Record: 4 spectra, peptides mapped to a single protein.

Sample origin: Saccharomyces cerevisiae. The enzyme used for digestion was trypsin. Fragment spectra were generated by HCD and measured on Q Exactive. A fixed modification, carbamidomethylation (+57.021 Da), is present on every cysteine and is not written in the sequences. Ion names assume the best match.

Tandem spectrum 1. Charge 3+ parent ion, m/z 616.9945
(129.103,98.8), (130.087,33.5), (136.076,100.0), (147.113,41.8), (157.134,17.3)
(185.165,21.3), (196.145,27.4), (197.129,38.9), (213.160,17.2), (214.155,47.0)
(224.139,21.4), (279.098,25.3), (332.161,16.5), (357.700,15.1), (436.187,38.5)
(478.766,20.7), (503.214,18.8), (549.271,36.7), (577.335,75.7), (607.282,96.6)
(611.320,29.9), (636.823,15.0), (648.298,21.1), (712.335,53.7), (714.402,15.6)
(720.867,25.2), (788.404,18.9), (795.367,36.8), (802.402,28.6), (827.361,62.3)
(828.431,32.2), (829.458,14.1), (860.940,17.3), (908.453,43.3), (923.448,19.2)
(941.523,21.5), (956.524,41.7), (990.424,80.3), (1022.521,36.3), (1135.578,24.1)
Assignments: y(1)+ at 147.113, y(5)+ at 577.335, y(6)++ at 357.700, y(7)+ at 828.431, y(8)+ at 941.523, y(15)++ at 860.940, b(6)+ at 648.298, b(7)+ at 795.367, b(8)+ at 908.453, b(10)+ at 1135.578, b(11)++ at 636.823, b(13)++ at 720.867, b(14)++ at 802.402, y(1)-H2O+ at 129.103, y(1)-NH3+ at 130.087, p-NH3+++ at 611.320, PAY internal at 332.161, Y immonium at 136.076
Peptide: KGPDSYFLINHPAYVK
Estimated probability: 99%
Runners-up: none in contention

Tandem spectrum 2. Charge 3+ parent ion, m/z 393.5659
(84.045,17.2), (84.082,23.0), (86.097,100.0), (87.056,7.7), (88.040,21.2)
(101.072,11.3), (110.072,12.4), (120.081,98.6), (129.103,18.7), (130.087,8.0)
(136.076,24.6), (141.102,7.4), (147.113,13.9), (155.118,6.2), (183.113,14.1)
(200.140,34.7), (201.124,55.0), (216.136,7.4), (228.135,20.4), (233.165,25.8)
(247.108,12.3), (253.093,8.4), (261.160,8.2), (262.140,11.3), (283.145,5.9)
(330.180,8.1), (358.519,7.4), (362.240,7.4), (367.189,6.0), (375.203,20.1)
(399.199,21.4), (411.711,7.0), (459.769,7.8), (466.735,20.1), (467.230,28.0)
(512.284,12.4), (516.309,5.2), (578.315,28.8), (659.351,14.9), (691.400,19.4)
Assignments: y(1)+ at 147.113, y(3)+ at 362.240, y(5)+ at 578.315, y(6)+ at 691.400, y(8)++ at 459.769, y(9)++ at 516.309, b(2)+ at 261.160, b(3)+ at 375.203, y(1)-H2O+ at 129.103, y(1)-NH3+ at 130.087, a(2)+ at 233.165, LS-H2O internal at 183.113, LN-CO internal at 200.140, LS internal at 201.124, SK internal at 216.136, LN internal at 228.135, E-H2O immonium at 84.045, K-NH3 immonium at 84.082, L/I immonium at 86.097, N immonium at 87.056, F immonium at 120.081
Peptide: FLNLLSESKK
Estimated probability: 99%
Runners-up: none in contention

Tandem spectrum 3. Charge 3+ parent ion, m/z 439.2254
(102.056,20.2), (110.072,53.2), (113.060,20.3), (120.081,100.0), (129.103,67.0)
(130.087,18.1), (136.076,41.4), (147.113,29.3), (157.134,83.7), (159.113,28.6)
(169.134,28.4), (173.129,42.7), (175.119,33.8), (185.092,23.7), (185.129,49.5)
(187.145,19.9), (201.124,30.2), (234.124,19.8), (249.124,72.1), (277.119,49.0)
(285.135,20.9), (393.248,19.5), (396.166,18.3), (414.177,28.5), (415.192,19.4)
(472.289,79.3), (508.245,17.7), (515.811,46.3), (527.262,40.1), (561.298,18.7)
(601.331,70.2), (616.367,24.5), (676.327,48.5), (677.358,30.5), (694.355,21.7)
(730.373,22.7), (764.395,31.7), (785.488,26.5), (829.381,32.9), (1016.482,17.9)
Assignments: y(1)+ at 147.113, y(4)+ at 561.298, y(5)+ at 676.327, b(2)+ at 285.135, b(3)+ at 414.177, b(4)+ at 527.262, y(1)-H2O+ at 129.103, y(1)-NH3+ at 130.087, b(3)-H2O+ at 396.166, EER internal at 415.192, E immonium at 102.056, H immonium at 110.072, F immonium at 120.081
Peptide: HFEILDEERK
Estimated probability: 99%
Runners-up: none in contention

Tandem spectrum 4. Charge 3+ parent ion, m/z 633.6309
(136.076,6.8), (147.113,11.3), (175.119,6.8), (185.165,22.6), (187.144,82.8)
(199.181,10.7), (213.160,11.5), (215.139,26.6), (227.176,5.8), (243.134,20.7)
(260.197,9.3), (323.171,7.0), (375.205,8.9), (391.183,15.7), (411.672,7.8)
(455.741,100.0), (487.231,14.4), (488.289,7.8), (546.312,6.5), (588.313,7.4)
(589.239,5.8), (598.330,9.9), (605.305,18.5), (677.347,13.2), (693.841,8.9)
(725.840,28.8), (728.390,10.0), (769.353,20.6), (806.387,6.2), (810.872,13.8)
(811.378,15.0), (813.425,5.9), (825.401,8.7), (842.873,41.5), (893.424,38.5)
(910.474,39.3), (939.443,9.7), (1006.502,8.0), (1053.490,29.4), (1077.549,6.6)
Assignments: y(1)+ at 147.113, y(6)+ at 677.347, y(7)+ at 806.387, y(8)+ at 893.424, y(9)+ at 1006.502, y(10)+ at 1077.549, y(13)++ at 725.840, y(14)++ at 769.353, y(15)++ at 842.873, b(2)+ at 215.139, y(13)-CH4SO++ at 693.841, y(15)-CH4SO++ at 810.872, a(2)+ at 187.144, y(15)-CH4SO++ isotope at 811.378
Peptide: TIM[Oxidation]SPEM[Oxidation]AISETGDEKK
Estimated probability: 99%
Runners-up: none in contention

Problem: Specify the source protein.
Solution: Nucleolar pre-ribosomal-associated protein 2 (URB2, P47108).

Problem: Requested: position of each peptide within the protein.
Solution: FLNLLSESKK (290-299), KGPDSYFLINHPAYVK (390-405), HFEILDEERK (547-556), TIMSPEMAISETGDEKK (689-705).

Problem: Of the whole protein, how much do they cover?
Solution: In residues: 53 of 1174, or 5%.